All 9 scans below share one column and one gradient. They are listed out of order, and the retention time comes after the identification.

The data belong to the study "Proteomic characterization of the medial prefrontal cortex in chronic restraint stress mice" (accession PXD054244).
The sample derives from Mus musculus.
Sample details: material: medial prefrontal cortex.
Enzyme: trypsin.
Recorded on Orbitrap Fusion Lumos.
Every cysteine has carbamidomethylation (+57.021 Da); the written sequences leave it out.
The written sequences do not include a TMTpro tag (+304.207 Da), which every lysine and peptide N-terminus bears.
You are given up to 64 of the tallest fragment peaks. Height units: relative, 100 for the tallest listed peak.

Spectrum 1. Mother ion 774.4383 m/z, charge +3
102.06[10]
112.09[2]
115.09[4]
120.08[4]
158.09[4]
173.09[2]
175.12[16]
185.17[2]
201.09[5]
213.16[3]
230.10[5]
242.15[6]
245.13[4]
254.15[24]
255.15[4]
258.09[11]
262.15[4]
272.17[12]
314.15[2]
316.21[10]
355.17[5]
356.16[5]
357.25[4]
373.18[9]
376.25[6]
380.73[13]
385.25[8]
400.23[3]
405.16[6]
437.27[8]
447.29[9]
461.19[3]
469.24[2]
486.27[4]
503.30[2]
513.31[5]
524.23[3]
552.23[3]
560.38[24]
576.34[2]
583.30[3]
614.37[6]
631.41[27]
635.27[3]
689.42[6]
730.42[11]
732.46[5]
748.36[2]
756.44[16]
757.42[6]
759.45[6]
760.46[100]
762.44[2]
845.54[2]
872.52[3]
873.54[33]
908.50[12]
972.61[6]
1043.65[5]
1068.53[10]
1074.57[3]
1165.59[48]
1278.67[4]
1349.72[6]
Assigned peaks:
- 102.06: imm(E)
- 112.09: imm(R-NH3)
- 120.08: imm(F)
- 158.09: y1-NH3
- 173.09: AE-CO internal
- 175.12: y1
- 185.17: LV-CO internal
- 201.09: AE internal
- 213.16: LV internal
- 230.10: PC-CO internal
- 242.15: LQ internal
- 255.15: y2-NH3
- 258.09: PC internal
- 376.25: b1
- 400.23: y3
- 405.16: PCF internal
- 447.29: b2
- 513.31: y4
- 552.23: PCFF internal
- 560.38: b3
- 583.30: y9++
- 614.37: y5
- 631.41: b4
- 732.46: a5
- 760.46: b5
- 845.54: a6
- 873.54: b6
- 908.50: y7
- 972.61: b7
- 1043.65: b8
- 1068.53: y8
- 1165.59: y9
- 1278.67: y10
- 1349.72: y11
Candidate: AALAELVALPCFFTLQPR (firm, 99%)
Eluted at 60.6 min

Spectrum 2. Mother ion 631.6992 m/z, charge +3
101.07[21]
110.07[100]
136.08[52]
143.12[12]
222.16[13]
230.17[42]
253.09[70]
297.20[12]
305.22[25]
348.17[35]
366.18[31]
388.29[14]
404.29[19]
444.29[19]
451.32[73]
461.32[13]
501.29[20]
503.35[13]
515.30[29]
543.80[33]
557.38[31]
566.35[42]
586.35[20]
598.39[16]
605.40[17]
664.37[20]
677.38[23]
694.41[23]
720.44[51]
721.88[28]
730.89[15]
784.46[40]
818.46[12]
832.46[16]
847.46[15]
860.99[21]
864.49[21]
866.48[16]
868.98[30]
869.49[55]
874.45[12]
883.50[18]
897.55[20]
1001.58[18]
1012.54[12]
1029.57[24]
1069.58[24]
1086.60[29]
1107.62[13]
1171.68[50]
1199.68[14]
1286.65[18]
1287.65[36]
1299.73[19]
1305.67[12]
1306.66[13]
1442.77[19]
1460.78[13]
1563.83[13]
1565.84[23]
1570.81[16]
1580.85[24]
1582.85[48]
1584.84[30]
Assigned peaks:
- 101.07: imm(Q)
- 136.08: imm(Y)
- 305.22: intact tag
- 451.32: y1
- 461.32: b1
- 515.30: b5++
- 543.80: b6++
- 557.38: b2-NH3
- 566.35: y2
- 664.37: b8++
- 677.38: y3-NH3
- 694.41: y3
- 720.44: b3-NH3
- 721.88: b9++
- 883.50: b4-NH3
- 1001.58: a5
- 1012.54: b5-NH3
- 1029.57: b5
- 1069.58: b6-NH3
- 1086.60: b6
- 1171.68: a7
- 1199.68: b7
- 1442.77: b9
Candidate: RLYYEGLQDK (firm, 99%)
Eluted at 33.4 min

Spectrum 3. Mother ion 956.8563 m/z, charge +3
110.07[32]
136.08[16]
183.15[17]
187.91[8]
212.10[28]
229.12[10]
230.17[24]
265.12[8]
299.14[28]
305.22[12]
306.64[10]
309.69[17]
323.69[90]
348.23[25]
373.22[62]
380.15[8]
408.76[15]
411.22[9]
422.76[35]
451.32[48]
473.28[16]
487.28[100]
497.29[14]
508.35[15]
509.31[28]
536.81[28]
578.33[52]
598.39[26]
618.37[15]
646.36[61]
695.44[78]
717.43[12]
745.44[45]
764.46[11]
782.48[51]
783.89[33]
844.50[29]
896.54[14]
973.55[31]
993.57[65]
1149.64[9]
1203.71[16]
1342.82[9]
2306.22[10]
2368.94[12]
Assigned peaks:
- 110.07: imm(H)
- 136.08: imm(Y)
- 212.10: PN internal
- 229.12: VE internal
- 265.12: TY internal
- 299.14: PNS internal
- 305.22: intact tag
- 323.69: b3++
- 348.23: y3++
- 373.22: b4++
- 380.15: TYD internal
- 422.76: b5++
- 451.32: y1
- 487.28: b6++
- 497.29: y6++
- 509.31: b2
- 536.81: b7++
- 578.33: b8-H2O++
- 598.39: y2
- 618.37: a3
- 646.36: b3
- 695.44: y3
- 717.43: a4
- 745.44: b4
- 764.46: y4-H2O
- 782.48: y4
- 783.89: b11++
- 844.50: b5
- 973.55: b6
- 993.57: y6
- 1203.71: y8
Candidate: GFHVVEVTYDDVPIPNSPFK (firm, 99%)
Eluted at 49.4 min

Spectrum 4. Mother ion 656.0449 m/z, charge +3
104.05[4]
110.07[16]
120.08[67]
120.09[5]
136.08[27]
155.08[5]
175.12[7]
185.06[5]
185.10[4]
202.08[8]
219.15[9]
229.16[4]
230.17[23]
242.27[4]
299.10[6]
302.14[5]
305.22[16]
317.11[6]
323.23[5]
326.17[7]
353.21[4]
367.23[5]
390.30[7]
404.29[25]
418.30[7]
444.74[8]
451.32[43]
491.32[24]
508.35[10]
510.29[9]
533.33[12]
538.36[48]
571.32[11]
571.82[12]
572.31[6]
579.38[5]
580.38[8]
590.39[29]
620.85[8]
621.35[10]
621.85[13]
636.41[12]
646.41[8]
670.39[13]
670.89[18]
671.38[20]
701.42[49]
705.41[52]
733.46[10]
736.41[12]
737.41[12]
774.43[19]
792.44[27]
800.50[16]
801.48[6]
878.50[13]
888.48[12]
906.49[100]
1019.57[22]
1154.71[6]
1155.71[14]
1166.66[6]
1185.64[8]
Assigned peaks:
- 120.08: imm(F)
- 136.08: imm(Y)
- 202.08: SN internal
- 299.10: DSN-H2O internal
- 302.14: SVD internal
- 305.22: intact tag
- 317.11: DSN internal
- 404.29: b1
- 451.32: y1
- 491.32: b2
- 538.36: y2
- 590.39: b3
- 701.42: y3
- 705.41: b4
- 774.43: b5-H2O
- 792.44: b5
- 800.50: y4
- 878.50: a6
- 888.48: b6-H2O
- 906.49: b6
- 1019.57: b7
- 1166.66: b8
Candidate: VSVDSNLFVYSK (firm, 99%)
Eluted at 46.6 min

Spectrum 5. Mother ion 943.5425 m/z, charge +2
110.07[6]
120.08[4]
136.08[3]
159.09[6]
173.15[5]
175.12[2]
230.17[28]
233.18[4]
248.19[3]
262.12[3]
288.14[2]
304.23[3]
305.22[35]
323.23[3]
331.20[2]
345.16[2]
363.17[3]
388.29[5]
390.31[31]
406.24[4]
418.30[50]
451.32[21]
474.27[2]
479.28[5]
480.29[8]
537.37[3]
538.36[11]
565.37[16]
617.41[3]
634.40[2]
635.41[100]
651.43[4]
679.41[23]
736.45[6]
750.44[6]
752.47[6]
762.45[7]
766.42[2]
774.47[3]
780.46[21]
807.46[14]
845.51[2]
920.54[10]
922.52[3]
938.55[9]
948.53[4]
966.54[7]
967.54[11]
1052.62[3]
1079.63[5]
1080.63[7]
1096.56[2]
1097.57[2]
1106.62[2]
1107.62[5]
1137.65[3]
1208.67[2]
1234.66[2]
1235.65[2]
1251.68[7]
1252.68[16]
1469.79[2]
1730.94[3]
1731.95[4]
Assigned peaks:
- 120.08: imm(F)
- 159.09: imm(W)
- 262.12: FN internal
- 288.14: TW internal
- 305.22: intact tag
- 345.16: FNT-H2O internal
- 363.17: FNT internal
- 390.31: a1
- 418.30: b1
- 451.32: y1
- 537.37: a2
- 538.36: y2
- 565.37: b2
- 635.41: y3
- 679.41: b3
- 750.44: y4
- 752.47: a4
- 762.45: b4-H2O
- 780.46: b4
- 807.46: y5
- 920.54: y6
- 938.55: a5
- 948.53: b5-H2O
- 966.54: b5
- 1079.63: b6
- 1106.62: y7
- 1234.66: b8-NH3
- 1235.65: b8-NH3 isotope
- 1251.68: b8
Candidate: IFNTWLGDPSK (firm, 99%)
Eluted at 53.8 min

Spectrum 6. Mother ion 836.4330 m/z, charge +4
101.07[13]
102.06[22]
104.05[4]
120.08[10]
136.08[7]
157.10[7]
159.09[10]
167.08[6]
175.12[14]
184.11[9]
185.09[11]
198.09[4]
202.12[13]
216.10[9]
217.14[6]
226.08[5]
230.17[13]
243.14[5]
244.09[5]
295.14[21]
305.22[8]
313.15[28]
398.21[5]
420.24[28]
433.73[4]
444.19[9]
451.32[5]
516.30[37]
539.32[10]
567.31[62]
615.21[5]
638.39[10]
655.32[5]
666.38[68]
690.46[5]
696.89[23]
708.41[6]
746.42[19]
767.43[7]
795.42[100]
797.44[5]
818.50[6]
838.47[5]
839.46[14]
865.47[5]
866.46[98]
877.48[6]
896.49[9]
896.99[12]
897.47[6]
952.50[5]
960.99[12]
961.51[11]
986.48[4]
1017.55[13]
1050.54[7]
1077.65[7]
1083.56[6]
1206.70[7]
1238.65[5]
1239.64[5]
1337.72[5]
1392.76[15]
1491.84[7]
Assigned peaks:
- 101.07: imm(Q)
- 102.06: imm(E)
- 104.05: imm(M)
- 120.08: imm(F)
- 157.10: PS-CO internal
- 159.09: imm(W)
- 167.08: PS-H2O internal
- 175.12: y1
- 185.09: PS internal
- 198.09: SQ-H2O internal
- 216.10: SQ internal
- 226.08: EN-H2O internal
- 243.14: LE internal
- 244.09: EN internal
- 295.14: PSQ-H2O internal
- 305.22: intact tag
- 313.15: PSQ internal
- 420.24: b1
- 444.19: PSQM internal
- 516.30: y4
- 539.32: y6++
- 567.31: b2
- 638.39: a3
- 666.38: b3
- 696.89: y8++
- 746.42: y9++
- 767.43: a4
- 795.42: b4
- 838.47: a5
- 839.46: y10++
- 866.46: b5
- 877.48: WEKE internal
- 896.49: y11++
- 896.99: y11++ isotope
- 952.50: y12-NH3++
- 960.99: y12++
- 1017.55: y13++
- 1050.54: b7
- 1077.65: y6
- 1206.70: y7
- 1392.76: y8
- 1491.84: y9
Candidate: DFVEAPSQMLENWVWEKEPLMR (good, 90%)
Eluted at 58.6 min

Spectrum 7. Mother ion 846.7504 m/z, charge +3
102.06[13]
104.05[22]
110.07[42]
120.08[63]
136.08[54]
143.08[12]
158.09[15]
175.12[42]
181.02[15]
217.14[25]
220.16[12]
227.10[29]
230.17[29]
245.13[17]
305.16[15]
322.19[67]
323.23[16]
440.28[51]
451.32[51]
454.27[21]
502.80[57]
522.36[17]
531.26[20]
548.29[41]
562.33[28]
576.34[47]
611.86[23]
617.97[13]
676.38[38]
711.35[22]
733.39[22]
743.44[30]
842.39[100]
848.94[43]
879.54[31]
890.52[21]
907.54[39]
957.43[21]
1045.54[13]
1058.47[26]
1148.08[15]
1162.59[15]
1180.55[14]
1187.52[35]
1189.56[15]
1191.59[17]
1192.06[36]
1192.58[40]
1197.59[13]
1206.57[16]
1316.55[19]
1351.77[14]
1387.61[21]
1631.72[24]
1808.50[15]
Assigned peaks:
- 102.06: imm(E)
- 104.05: imm(M)
- 120.08: imm(F)
- 136.08: imm(Y)
- 158.09: y1-NH3
- 175.12: y1
- 217.14: FP-CO internal
- 227.10: PE internal
- 245.13: FP internal
- 305.16: y2-NH3
- 322.19: y2
- 454.27: b5++
- 502.80: b6++
- 531.26: y4-NH3
- 548.29: y4
- 576.34: b7++
- 611.86: b8++
- 676.38: b9++
- 711.35: y5
- 743.44: b4-NH3
- 842.39: y6
- 848.94: b12++
- 879.54: a5
- 890.52: b5-NH3
- 907.54: b5
- 957.43: y7
- 1058.47: y8
- 1187.52: y9
- 1316.55: y10
- 1351.77: b9
- 1387.61: y11
- 1631.72: y13
Candidate: RIEGFPFAEETDMYPEFR (firm, 99%)
Eluted at 50.3 min

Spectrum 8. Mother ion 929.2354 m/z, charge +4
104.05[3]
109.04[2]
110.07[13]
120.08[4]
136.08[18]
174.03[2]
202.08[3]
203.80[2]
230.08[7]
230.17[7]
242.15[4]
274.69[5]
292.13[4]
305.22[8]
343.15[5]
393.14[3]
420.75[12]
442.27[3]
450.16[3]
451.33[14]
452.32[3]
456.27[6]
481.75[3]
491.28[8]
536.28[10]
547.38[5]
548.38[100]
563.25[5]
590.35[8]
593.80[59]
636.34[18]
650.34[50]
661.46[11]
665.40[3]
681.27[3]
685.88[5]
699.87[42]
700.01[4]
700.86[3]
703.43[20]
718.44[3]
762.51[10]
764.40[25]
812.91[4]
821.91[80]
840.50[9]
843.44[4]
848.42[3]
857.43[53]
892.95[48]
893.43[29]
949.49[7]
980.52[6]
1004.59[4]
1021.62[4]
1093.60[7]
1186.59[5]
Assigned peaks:
- 104.05: imm(M)
- 110.07: imm(H)
- 136.08: imm(Y)
- 242.15: IQ internal
- 274.69: y2++
- 292.13: AYG internal
- 305.22: intact tag
- 420.75: b5++
- 451.33: y1
- 456.27: b6++
- 491.28: b2
- 536.28: b7++
- 548.38: y2
- 590.35: b3
- 593.80: b8++
- 650.34: b9++
- 661.46: y3
- 699.87: b10++
- 703.43: b4
- 762.51: y4
- 764.40: b11++
- 812.91: b12-H2O++
- 821.91: b12++
- 840.50: b5
- 848.42: b13-H2O++
- 857.43: b13++
- 892.95: b14++
- 949.49: b15++
- 1004.59: y6-NH3
- 1021.62: y6
- 1186.59: b8
Candidate: ADVIHACDIVEDAAIAYGYNNIQMTLPK (firm, 99%)
Eluted at 57.1 min

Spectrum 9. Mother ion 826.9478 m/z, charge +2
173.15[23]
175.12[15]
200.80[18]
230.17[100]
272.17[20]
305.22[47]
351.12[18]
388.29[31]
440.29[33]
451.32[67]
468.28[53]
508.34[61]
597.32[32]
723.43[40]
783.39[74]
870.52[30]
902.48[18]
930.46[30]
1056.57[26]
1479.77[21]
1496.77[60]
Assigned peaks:
- 305.22: intact tag
- 440.29: a1
- 451.32: y1
- 468.28: b1
- 508.34: y2
- 597.32: b2
- 723.43: y4
- 783.39: b4
- 930.46: b5
- 1056.57: y7
Candidate: YEGEFSQGK (firm, 99%)
Eluted at 31.6 min